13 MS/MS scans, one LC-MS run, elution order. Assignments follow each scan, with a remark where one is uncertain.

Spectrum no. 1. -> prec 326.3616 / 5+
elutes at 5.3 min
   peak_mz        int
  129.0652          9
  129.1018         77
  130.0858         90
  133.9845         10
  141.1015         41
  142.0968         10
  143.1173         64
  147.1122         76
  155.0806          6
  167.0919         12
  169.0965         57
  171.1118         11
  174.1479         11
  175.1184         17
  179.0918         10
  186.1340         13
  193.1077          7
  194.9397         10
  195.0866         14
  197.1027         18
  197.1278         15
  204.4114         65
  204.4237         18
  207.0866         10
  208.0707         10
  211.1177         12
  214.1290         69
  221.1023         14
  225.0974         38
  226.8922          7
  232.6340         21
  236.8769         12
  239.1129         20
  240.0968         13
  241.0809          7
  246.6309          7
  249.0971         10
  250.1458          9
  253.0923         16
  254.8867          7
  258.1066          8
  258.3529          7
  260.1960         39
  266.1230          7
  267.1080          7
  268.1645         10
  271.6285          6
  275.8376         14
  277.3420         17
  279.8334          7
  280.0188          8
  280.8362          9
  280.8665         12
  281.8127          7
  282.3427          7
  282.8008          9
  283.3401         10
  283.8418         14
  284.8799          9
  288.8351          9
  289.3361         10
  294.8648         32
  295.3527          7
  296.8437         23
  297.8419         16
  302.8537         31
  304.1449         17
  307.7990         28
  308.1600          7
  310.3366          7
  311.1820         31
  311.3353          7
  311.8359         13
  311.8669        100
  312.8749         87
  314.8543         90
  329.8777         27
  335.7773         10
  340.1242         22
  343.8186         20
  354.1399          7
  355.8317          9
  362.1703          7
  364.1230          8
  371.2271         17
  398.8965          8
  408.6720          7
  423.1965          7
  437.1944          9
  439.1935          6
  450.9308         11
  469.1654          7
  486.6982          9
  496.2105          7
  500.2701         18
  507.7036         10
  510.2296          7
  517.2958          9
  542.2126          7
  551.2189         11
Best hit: PAVSHDEHTHQEIK (high, 99%)
Formula: C69H106N22O24
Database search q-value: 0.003
Peak labels: 129.1018 y1-H2O+; 130.0858 y1-NH3+; 141.1015 a2+; 147.1122 y1+; 169.0965 b2+; 246.6309 b5++; 250.1458 y4-H2O++; 260.1960 y2+; 268.1645 b3+; 304.1449 b6++; 340.1242 int. SHD; 371.2271 y3-H2O+; 437.1944 b8++; 439.1935 int. VSHD; 469.1654 int. SHDE; 496.2105 int. THQE; 500.2701 y4-NH3+; 517.2958 y4+

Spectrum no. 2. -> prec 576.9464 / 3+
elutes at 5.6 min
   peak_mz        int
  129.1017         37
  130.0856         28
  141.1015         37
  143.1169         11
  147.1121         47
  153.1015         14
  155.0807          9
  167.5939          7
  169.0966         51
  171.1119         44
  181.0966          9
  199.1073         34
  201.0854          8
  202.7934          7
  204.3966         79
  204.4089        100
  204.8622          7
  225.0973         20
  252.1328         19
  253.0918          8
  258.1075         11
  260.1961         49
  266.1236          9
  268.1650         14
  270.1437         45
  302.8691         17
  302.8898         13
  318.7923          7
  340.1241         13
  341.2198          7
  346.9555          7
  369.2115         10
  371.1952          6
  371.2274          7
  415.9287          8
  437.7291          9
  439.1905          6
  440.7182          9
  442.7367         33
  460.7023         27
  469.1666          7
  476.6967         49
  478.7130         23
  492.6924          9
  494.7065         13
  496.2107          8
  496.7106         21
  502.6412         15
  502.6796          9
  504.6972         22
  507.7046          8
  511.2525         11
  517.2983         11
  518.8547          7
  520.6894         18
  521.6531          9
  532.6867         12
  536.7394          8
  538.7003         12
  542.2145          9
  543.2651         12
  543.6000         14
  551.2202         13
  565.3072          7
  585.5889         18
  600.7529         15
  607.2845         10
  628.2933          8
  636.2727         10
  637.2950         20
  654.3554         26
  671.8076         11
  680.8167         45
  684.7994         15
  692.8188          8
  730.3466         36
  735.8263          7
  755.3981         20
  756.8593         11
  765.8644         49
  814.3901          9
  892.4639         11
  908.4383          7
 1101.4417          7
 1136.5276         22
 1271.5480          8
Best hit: TPAVSHDEHTHQEIK (high, 99%)
Formula: C73H113N23O26
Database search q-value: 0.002
Peak labels: 129.1017 y1-H2O+; 130.0856 y1-NH3+; 147.1121 y1+; 171.1119 a2+; 181.0966 b2-H2O+; 199.1073 b2+; 252.1328 b3-H2O+; 260.1961 y2+; 268.1650 int. PAV; 270.1437 b3+; 340.1241 int. SHD; 341.2198 a4+; 369.2115 b4+; 371.2274 y3-H2O+; 437.7291 y7-H2O++; 439.1905 int. VSHD; 469.1666 int. SHDE; 478.7130 b9-H2O++; 496.2107 int. THQE; 511.2525 y8++; 517.2983 y4+; 543.2651 y14+++; 543.6000 y14+++ isotope; 607.2845 int. PAVSHD; 628.2933 y10-H2O++; 637.2950 y10++; 654.3554 y5+; 671.8076 y11-H2O++; 680.8167 y11++; 730.3466 y12++; 755.3981 y6+; 756.8593 y13-H2O++; 765.8644 y13++; 814.3901 y14++; 892.4639 y7+; 1136.5276 y9+

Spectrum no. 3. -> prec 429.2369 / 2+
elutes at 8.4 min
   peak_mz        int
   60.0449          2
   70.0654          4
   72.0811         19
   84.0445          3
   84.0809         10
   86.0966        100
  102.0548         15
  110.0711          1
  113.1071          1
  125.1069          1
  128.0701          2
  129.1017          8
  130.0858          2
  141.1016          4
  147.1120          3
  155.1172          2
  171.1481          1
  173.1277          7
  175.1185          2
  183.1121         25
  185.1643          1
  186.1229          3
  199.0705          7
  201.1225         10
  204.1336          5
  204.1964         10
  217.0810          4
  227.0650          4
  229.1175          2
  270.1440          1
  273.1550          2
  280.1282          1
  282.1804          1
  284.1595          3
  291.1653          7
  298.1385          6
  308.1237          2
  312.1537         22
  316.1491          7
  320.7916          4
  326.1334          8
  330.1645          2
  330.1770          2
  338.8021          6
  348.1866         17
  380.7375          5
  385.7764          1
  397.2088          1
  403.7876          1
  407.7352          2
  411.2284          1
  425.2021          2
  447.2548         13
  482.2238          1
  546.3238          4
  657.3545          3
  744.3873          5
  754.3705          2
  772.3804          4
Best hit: LSE(-h2o)VVGSGK (medium, 75%) or LS(-h2o)EVVGSGK (very low, 10%)
Positional isomers that this scan does not fully resolve.
Peak labels (best match): 60.0449 Imm-S; 72.0811 Imm-V; 84.0809 Imm-K-NH3; 86.0966 Imm-L/I; 129.1017 y1-H2O+; 130.0858 y1-NH3+; 147.1120 y1+; 173.1277 a2+; 183.1121 b2-H2O+; 186.1229 y2-H2O+; 199.0705 int. SE(-h2o); 201.1225 b2+; 204.1336 y2+; 273.1550 y3-H2O+; 280.1282 int. SE(-h2o)V-H2O; 284.1595 a3+; 291.1653 y3+; 298.1385 int. SE(-h2o)V; 312.1537 b3+; 330.1770 y4-H2O+; 348.1866 y4+; 397.2088 int. SE(-h2o)VV; 447.2548 y5+; 546.3238 y6+; 657.3545 y7+; 744.3873 y8+

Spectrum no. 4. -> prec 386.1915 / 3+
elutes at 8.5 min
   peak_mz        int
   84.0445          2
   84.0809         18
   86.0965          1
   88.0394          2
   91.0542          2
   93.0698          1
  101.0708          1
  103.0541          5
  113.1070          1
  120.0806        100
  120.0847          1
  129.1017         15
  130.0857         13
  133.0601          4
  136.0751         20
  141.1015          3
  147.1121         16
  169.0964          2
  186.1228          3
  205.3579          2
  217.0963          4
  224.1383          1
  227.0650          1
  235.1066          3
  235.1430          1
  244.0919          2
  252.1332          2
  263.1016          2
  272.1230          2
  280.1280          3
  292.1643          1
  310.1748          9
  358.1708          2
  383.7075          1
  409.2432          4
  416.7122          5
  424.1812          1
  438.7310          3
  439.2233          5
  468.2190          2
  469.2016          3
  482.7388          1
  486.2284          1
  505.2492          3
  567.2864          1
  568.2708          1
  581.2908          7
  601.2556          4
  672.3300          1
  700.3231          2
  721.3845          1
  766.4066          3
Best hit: FDQK(cam)GDVYK (medium, 75%)
Peak labels: 84.0445 Imm-Q-NH3; 84.0809 Imm-K-NH3; 88.0394 Imm-D; 101.0708 Imm-Q; 120.0806 Imm-F; 129.1017 y1-H2O+; 130.0857 y1-NH3+; 136.0751 Imm-Y; 147.1121 y1+; 235.1066 a2+; 244.0919 int. DQ; 263.1016 b2+; 272.1230 int. GDV; 280.1280 b4-NH3++; 292.1643 y2-H2O+; 310.1748 y2+; 358.1708 int. K(cam)GD; 383.7075 y6++; 409.2432 y3+; 438.7310 y7-H2O++; 439.2233 y7-NH3++; 486.2284 int. DQK(cam)G; 505.2492 y8++; 581.2908 y5+; 766.4066 y6+

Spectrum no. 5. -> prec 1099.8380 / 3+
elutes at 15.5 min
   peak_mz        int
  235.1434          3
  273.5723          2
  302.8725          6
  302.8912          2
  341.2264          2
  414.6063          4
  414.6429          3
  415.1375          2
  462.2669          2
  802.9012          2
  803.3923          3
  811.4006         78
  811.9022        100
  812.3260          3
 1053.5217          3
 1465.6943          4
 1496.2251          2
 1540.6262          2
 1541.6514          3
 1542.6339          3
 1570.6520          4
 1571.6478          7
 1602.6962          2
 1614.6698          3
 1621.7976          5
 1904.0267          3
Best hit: unknown

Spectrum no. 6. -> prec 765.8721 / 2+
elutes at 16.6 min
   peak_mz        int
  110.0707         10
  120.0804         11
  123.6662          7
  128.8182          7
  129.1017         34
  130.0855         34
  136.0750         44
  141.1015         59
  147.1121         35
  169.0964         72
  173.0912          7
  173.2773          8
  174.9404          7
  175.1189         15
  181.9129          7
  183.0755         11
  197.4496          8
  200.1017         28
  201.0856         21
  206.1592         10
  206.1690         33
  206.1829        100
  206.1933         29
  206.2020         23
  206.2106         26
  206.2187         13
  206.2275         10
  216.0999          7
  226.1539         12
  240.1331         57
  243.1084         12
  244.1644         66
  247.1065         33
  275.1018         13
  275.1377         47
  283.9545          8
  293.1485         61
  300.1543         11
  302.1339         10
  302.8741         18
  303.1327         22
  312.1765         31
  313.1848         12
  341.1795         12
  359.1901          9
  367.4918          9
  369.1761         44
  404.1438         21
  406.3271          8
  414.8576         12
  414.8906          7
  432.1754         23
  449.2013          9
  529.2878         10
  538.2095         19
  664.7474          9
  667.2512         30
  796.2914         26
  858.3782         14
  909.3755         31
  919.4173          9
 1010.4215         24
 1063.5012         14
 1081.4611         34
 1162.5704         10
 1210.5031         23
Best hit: (+26)-AAAEVNQEYGLDPK (fairly high, 90%)
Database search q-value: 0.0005
Peak labels: 129.1017 y1-H2O+; 130.0855 y1-NH3+; 136.0750 Imm-Y; 141.1015 a2+; 147.1121 y1+; 169.0964 b2+; 226.1539 y2-H2O+; 240.1331 b3+; 244.1644 y2+; 300.1543 int. AEV; 341.1795 y3-H2O+; 359.1901 y3+; 369.1761 b4+; 449.2013 int. YGLD; 1063.5012 y9+; 1162.5704 y10+

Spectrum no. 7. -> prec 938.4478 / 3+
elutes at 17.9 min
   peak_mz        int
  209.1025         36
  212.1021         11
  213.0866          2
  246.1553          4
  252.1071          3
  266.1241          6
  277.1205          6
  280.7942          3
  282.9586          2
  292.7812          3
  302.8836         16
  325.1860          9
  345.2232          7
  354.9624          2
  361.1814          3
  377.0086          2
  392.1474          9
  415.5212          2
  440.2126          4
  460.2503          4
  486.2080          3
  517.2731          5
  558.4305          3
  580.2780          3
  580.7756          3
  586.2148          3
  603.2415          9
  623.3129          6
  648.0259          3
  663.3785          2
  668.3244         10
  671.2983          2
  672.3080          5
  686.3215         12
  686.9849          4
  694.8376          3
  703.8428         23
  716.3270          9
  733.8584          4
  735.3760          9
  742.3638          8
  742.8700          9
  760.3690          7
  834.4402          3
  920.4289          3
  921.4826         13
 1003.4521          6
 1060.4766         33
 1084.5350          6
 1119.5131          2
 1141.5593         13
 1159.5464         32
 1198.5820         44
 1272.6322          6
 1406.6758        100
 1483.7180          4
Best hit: VDPLDSTSRIMDPNIVGNEHYDVAR (fairly high, 90%)
Formula: C119H189N35O42S
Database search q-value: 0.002
Peak labels: 246.1553 y2+; 325.1860 int. PNI; 345.2232 y3+; 440.2126 int. DPNI; 460.2503 y4+; 580.2780 y10++; 580.7756 y10++ isotope; 623.3129 y5+; 733.8584 y13-NH3++; 742.3638 y13++; 742.8700 y13++ isotope; 760.3690 y6+; 1003.4521 y8+; 1060.4766 y9+; 1159.5464 y10+; 1198.5820 b11-NH3+; 1272.6322 y11+; 1483.7180 y13+

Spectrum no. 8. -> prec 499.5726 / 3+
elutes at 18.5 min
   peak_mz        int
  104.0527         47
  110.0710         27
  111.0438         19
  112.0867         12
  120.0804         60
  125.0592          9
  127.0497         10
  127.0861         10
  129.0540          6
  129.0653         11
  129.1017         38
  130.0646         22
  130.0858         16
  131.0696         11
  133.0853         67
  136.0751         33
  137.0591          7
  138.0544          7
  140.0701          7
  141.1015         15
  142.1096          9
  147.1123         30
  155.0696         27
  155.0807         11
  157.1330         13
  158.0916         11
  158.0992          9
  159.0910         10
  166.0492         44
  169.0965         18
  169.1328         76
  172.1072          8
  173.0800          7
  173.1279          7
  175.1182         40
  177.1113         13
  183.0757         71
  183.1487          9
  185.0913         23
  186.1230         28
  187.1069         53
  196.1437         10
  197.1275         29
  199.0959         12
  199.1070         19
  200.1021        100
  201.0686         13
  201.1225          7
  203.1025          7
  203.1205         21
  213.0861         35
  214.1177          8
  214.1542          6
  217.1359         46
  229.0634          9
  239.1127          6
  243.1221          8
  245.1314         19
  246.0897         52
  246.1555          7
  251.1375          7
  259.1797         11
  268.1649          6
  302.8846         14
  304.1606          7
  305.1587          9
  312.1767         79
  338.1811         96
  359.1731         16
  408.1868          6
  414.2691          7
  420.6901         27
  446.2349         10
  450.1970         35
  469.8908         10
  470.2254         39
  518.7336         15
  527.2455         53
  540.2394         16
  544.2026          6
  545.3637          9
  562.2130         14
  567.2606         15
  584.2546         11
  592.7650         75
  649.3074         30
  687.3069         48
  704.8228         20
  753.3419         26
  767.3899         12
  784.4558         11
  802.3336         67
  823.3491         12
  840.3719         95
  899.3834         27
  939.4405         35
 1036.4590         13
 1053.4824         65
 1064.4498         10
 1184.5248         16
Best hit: AQIMNVSWSAD(-h2o)HR (low, 50%) or AQIMNVSWS(-h2o)ADHR (very low, 35%)
Positional isomers that this scan does not fully resolve.
Peak labels (best match): 104.0527 Imm-M; 110.0710 Imm-H; 112.0867 Imm-R-NH3; 158.0916 y1-NH3+; 159.0910 Imm-W; 172.1072 a2+; 175.1182 y1+; 183.0757 b2-NH3+; 200.1021 b2+; 312.1767 y2+; 359.1731 int. IMN; 420.6901 y7++; 470.2254 y8++; 518.7336 y9-NH3++; 527.2455 y9++; 567.2606 y5+; 584.2546 y10-NH3++; 592.7650 y10++; 649.3074 y11++; 704.8228 y12-NH3++; 753.3419 y6+; 823.3491 y7-NH3+; 840.3719 y7+; 939.4405 y8+; 1036.4590 y9-NH3+; 1053.4824 y9+; 1184.5248 y10+

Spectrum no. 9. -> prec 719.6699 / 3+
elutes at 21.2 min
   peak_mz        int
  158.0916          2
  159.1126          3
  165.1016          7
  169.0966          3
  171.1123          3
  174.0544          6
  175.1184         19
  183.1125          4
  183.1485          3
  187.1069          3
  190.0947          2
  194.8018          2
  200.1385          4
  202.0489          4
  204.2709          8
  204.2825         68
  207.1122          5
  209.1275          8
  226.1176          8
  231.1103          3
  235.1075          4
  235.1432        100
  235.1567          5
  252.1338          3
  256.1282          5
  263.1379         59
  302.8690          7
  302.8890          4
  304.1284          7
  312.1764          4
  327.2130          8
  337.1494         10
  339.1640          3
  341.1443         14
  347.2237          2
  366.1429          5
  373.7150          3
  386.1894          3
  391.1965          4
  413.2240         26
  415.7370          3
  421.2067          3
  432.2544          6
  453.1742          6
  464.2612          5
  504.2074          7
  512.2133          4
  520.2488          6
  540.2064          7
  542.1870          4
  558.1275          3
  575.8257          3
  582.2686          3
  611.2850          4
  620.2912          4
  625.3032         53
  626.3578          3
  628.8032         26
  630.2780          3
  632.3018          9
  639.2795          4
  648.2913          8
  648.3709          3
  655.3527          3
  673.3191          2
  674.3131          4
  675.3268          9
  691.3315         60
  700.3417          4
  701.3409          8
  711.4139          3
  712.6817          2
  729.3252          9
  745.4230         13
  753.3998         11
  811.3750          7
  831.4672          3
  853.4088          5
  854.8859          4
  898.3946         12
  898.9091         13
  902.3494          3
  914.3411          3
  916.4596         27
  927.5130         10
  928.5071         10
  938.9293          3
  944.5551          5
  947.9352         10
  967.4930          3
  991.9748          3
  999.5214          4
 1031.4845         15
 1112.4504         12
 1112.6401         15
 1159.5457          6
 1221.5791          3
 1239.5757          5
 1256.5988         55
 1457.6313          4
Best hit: VYVSSFW(diox)PQDYKPDTHR (fairly high, 90%)
Formula: C99H137N25O30
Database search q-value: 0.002
Peak labels: 158.0916 y1-NH3+; 159.1126 int. VS-CO; 169.0966 int. VS-H2O; 175.1184 y1+; 187.1069 int. VS; 207.1122 int. SF-CO; 226.1176 int. PQ; 235.1075 int. SF; 235.1432 a2+; 263.1379 b2+; 312.1764 y2+; 341.1443 int. PQD; 366.1429 int. FW(diox); 413.2240 y3+; 421.2067 int. VSSF; 453.1742 int. SFW(diox); 504.2074 int. PQDY; 540.2064 int. SSFW(diox); 620.2912 y10-NH3++; 625.3032 y5+; 628.8032 y10++; 632.3018 int. PQDYK; 729.3252 y11-NH3++; 753.3998 y6+; 811.3750 y12++; 854.8859 y13++; 898.3946 y14++; 916.4596 y7+; 938.9293 y15-H2O++; 947.9352 y15++; 1031.4845 y8+; 1159.5457 y9+; 1239.5757 y10-NH3+; 1256.5988 y10+; 1457.6313 y11-NH3+

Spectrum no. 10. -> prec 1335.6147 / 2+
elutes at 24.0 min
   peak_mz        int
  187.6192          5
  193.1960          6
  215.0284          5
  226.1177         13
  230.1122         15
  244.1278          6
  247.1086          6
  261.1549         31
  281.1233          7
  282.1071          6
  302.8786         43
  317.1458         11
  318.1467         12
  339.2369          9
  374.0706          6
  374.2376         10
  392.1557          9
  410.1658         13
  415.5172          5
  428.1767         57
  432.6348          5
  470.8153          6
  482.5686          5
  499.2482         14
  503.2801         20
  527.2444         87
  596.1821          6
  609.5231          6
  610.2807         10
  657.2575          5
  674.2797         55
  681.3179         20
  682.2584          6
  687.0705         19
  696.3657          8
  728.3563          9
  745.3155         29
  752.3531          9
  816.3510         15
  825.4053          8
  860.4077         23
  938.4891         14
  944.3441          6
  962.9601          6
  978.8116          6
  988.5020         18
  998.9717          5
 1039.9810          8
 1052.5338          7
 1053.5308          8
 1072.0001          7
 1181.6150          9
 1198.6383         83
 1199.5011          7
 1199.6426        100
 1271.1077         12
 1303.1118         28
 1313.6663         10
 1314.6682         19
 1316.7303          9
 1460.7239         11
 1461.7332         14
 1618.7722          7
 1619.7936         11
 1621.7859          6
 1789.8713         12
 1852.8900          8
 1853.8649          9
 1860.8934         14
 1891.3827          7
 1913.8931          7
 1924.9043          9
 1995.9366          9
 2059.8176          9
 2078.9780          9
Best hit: no peptide assigned

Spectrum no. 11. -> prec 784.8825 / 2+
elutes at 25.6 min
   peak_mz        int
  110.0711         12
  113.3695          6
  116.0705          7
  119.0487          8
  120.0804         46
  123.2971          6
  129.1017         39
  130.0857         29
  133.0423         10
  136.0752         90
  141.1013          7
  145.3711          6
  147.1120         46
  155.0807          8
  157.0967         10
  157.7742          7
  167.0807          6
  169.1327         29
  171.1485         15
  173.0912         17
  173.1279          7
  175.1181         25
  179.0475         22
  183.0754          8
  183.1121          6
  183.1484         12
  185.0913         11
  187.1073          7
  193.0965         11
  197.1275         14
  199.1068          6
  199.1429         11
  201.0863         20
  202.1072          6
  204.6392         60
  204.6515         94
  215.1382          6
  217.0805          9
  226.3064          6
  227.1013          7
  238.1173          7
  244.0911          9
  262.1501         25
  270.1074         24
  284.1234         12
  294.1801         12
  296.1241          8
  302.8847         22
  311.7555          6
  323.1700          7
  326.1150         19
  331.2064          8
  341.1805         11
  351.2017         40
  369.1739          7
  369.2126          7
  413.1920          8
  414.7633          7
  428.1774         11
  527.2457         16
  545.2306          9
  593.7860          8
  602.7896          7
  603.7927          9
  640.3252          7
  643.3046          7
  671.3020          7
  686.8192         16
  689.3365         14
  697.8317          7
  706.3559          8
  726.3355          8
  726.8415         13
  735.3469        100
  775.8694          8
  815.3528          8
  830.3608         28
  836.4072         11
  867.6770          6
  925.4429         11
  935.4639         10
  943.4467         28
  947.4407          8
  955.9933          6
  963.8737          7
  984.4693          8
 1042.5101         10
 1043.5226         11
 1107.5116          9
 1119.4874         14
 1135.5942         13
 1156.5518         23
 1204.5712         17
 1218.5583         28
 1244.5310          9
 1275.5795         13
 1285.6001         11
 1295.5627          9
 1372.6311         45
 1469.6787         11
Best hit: VPSENVLGEVGDGFK + a sodium ion in place of a proton (+21.982 Da) (site open) (fairly high, 90%)
Peak labels: 120.0804 Imm-F; 129.1017 y1-H2O+; 130.0857 y1-NH3+; 147.1120 y1+; 169.1327 a2+; 197.1275 b2+; 294.1801 y2+; 351.2017 y3+; 428.1774 int. PSEN; 527.2457 b5+; 545.2306 y5+; 640.3252 int. PSENVL; 643.3046 y12++; 686.8192 y13++; 726.3355 y14-H2O++; 726.8415 y14-H2O++ isotope; 735.3469 y14++; 775.8694 precursor-H2O++; 830.3608 y8+; 925.4429 y9-H2O+; 943.4467 y9+; 1042.5101 y10+; 1043.5226 y10+ isotope; 1156.5518 y11+; 1218.5583 b12+; 1275.5795 b13+; 1285.6001 y12+; 1372.6311 y13+; 1469.6787 y14+

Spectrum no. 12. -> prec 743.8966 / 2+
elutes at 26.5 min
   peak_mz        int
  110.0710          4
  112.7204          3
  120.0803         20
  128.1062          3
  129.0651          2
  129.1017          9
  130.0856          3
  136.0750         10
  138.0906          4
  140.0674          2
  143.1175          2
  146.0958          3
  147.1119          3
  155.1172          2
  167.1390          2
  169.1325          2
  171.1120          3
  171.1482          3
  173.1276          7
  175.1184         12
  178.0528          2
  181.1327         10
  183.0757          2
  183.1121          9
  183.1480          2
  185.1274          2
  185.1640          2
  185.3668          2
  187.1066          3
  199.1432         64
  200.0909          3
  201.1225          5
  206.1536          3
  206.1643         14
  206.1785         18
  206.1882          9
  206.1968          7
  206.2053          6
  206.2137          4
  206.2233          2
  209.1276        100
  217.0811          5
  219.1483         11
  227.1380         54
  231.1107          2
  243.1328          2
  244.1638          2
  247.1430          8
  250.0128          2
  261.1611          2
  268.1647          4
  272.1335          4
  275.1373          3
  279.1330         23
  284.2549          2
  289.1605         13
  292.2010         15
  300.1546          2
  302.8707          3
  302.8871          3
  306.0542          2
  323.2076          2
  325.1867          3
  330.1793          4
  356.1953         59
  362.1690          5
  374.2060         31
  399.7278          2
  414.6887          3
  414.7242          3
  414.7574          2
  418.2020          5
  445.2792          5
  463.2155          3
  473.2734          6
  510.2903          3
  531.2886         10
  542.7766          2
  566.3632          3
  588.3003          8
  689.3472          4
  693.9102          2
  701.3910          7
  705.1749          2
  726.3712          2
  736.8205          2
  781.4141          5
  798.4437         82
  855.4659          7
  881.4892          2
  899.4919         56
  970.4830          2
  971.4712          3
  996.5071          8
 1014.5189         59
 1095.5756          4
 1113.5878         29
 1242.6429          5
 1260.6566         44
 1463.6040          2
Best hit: (+26)-VTFVDTPGIIENR (fairly high, 85%)
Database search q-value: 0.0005
Peak labels: 120.0803 Imm-F; 143.1175 int. GI-CO; 171.1120 int. GI; 175.1184 y1+; 199.1432 a2+; 209.1276 b2-H2O+; 217.0811 int. DT; 219.1483 int. FV-CO; 227.1380 b2+; 243.1328 int. IE; 247.1430 int. FV; 268.1647 int. PGI; 272.1335 y2-NH3+; 289.1605 y2+; 356.1953 b3-H2O+; 362.1690 int. FVD; 374.2060 b3+; 399.7278 y7++; 418.2020 y3+; 445.2792 a4+; 463.2155 int. TFVD; 473.2734 b4+; 510.2903 int. PGIIE; 531.2886 y4+; 588.3003 b5+; 689.3472 b6+; 701.3910 y6+; 781.4141 y7-NH3+; 798.4437 y7+; 899.4919 y8+; 996.5071 y9-H2O+; 1014.5189 y9+; 1095.5756 y10-H2O+; 1113.5878 y10+; 1242.6429 y11-H2O+; 1260.6566 y11+

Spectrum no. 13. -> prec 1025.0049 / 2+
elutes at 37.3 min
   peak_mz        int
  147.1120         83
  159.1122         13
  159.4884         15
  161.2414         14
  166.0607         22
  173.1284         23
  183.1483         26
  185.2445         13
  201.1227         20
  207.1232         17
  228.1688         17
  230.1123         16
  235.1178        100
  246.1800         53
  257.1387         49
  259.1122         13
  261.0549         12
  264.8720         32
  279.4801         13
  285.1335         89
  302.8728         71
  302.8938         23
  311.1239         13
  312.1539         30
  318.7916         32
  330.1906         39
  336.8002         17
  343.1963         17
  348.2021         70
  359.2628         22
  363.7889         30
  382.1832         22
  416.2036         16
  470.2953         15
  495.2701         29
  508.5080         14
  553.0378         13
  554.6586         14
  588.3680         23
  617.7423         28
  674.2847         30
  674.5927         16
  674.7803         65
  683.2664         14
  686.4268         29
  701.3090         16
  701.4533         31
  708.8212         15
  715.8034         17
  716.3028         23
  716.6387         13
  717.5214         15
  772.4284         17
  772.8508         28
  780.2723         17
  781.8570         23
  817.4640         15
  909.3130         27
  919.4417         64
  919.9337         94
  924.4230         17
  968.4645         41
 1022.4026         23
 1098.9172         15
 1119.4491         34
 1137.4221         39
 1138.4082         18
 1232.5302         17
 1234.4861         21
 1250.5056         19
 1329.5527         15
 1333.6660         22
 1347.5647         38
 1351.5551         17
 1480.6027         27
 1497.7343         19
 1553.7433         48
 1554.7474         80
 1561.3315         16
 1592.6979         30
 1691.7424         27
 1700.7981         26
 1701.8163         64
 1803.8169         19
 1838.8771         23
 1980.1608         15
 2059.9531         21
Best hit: IPHFGYC(cam)DEIDLTQLVK via the M+1 peak (medium, 80%)
Peak labels: 147.1120 y1+; 183.1483 a2+; 228.1688 y2-H2O+; 246.1800 y2+; 330.1906 b3-H2O+; 343.1963 int. LTQ; 348.2021 b3+; 359.2628 y3+; 382.1832 int. PHF; 470.2953 y4-NH3+; 495.2701 b4+; 588.3680 y5+; 674.2847 b11++; 674.7803 b11++ isotope; 701.4533 y6+; 919.4417 y15++; 1119.4491 b9+; 1232.5302 b10+; 1329.5527 b11-H2O+; 1333.6660 y11+; 1347.5647 b11+; 1553.7433 y13+; 1554.7474 y13+ isotope; 1700.7981 y14+

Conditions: Organism of origin: Mus musculus. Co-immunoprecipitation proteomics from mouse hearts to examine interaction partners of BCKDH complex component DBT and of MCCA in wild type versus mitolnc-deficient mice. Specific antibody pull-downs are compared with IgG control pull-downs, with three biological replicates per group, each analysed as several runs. The sample: treatment: anti-DBT antibody pull-down. Protease used: trypsin. Acquired on Q Exactive with HCD.